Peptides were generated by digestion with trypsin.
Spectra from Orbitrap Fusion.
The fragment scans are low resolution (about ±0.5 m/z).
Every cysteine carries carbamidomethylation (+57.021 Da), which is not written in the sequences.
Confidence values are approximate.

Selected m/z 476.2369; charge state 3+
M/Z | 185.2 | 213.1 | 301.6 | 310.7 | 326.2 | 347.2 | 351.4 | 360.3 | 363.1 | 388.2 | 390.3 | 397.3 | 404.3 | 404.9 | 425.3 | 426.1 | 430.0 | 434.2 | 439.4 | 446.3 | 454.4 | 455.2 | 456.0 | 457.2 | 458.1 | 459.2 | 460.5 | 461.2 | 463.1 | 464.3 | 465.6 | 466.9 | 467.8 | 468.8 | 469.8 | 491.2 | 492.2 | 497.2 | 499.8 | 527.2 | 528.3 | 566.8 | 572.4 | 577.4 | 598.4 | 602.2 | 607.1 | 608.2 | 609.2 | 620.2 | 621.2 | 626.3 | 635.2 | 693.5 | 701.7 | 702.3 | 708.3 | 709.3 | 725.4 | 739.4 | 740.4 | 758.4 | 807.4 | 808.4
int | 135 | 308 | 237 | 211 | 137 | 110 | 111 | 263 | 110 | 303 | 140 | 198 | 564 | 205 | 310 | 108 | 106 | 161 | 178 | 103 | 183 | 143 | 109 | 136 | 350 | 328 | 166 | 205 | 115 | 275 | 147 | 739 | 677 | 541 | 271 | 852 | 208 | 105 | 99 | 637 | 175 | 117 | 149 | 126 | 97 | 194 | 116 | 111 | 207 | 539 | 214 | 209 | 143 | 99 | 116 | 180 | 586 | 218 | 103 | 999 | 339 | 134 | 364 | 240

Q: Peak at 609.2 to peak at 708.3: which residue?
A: It works out to 99.1, which fits valine (V) (residue mass 99.1).

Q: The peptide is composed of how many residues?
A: 13 residues long.

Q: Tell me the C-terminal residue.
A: That is arginine (R).

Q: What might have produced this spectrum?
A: KFFGEVVEGSDGR
Certainty: firm

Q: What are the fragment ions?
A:
| m/z | ion |
|---|---|
| 310.7 | y6²⁺ |
| 347.2 | y3 |
| 360.3 | y7²⁺ |
| 404.3 | b7²⁺ |
| 434.2 | y4 |
| 491.2 | y5 |
| 492.2 | y5 isotope |
| 497.2 | b9²⁺ |
| 598.4 | b11²⁺ |
| 609.2 | b5 |
| 620.2 | y6 |
| 621.2 | y6 isotope |
| 708.3 | b6 |
| 709.3 | b6 isotope |
| 807.4 | b7 |
| 808.4 | b7 isotope |

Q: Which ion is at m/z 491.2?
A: The signal at m/z 491.2 corresponds to y5, namely the last 5 residues (GSDGR), charge 1+.

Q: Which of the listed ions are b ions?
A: b5, b6, b7, b9 and b11.